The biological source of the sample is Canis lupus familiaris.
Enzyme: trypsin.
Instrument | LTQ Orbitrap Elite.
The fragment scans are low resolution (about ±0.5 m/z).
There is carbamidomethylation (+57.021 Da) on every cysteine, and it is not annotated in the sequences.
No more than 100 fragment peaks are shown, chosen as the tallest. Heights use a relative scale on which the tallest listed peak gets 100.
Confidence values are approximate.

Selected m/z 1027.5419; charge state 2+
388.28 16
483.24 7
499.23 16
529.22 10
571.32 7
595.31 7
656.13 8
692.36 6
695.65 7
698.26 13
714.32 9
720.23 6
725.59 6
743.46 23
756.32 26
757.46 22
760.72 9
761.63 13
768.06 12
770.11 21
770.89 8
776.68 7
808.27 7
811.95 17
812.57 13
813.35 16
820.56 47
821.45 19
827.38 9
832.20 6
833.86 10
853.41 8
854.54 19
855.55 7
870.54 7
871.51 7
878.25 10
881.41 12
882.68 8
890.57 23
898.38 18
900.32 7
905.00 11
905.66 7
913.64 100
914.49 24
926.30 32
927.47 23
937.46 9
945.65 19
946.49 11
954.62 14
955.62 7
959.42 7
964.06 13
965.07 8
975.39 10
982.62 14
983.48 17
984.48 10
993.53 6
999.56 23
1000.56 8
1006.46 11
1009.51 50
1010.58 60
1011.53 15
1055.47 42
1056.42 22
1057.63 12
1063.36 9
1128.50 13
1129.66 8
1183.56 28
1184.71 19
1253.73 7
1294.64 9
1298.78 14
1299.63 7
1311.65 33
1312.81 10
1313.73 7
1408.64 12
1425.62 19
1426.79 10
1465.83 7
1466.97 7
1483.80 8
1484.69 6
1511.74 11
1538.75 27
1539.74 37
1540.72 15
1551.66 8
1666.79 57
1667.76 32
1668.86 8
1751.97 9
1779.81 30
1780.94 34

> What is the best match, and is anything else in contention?
VEADRGQGLEQQNLQLQK
Confidence in the match: 99%

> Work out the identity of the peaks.
- y3+, 388.28
- y4-NH3+, 499.23
- b5+, 571.32
- y6+, 743.46
- b7+, 756.32
- b8+, 813.35
- y14++, 820.56
- b15++, 833.86
- y7-H2O+, 853.41
- y7-NH3+, 854.54
- y7-NH3+ isotope, 855.55
- y7+, 871.51
- b16++, 890.57
- y16++, 913.64
- b9+, 926.30
- b9+ isotope, 927.47
- b17++, 954.62
- y8+, 999.56
- y8+ isotope, 1000.56
- b10+, 1055.47
- b10+ isotope, 1056.42
- y9+, 1128.50
- y9+ isotope, 1129.66
- b11+, 1183.56
- b11+ isotope, 1184.71
- b12-NH3+, 1294.64
- y11+, 1298.78
- y11+ isotope, 1299.63
- b12+, 1311.65
- b12+ isotope, 1312.81
- b13-NH3+, 1408.64
- b13+, 1425.62
- y12+, 1426.79
- y13-H2O+, 1465.83
- y13-H2O+ isotope, 1466.97
- y13+, 1483.80
- y13+ isotope, 1484.69
- b14+, 1538.75
- b15+, 1666.79
- b15+ isotope, 1667.76
- b16+, 1779.81
- b16+ isotope, 1780.94

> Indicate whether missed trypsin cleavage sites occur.
After R5; 1 in total.